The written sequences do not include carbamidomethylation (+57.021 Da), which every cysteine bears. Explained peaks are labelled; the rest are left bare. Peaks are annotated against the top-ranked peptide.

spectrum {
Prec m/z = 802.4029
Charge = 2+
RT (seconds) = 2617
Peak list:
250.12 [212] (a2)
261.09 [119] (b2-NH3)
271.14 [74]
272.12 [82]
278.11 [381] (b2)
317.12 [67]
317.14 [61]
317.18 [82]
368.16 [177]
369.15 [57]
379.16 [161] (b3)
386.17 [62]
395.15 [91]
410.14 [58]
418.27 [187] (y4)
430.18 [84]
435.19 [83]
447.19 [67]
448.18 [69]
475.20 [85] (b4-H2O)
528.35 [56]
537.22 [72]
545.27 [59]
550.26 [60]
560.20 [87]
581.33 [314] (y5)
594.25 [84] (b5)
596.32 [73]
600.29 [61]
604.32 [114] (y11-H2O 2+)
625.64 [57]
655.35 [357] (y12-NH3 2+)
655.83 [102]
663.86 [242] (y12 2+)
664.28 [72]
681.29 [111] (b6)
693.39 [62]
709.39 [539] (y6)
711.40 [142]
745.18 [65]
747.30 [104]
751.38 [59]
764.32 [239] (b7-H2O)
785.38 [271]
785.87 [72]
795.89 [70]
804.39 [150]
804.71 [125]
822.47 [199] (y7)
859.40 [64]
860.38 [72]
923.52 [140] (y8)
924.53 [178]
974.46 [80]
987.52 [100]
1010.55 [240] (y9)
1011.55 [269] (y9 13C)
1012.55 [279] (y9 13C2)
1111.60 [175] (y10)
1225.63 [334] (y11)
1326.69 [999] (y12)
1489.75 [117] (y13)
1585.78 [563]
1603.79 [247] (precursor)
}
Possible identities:
1) NYTNTSTIQYGLTK: 0.99
Modifications: none | Chemical formula: C70H110N18O25 | Monoisotopic mass: 1602.7890 Da | Share of listed intensity explained: 61% | Cleavages seen: 10 of 13 | Observed mass: 1602.791 Da | Specificity: one end was not made by the enzyme | Order taken from the database: G11-K14

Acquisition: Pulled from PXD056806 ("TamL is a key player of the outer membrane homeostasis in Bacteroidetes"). The sample was prepared from Flavobacterium johnsoniae. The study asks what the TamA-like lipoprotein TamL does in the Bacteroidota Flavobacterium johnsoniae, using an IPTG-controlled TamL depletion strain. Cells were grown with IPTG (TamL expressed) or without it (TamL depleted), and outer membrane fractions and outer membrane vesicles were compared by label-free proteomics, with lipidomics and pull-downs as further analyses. Recorded for this sample: medium: CYE medium. The proteins were cleaved with trypsin. MS used: timsTOF Pro.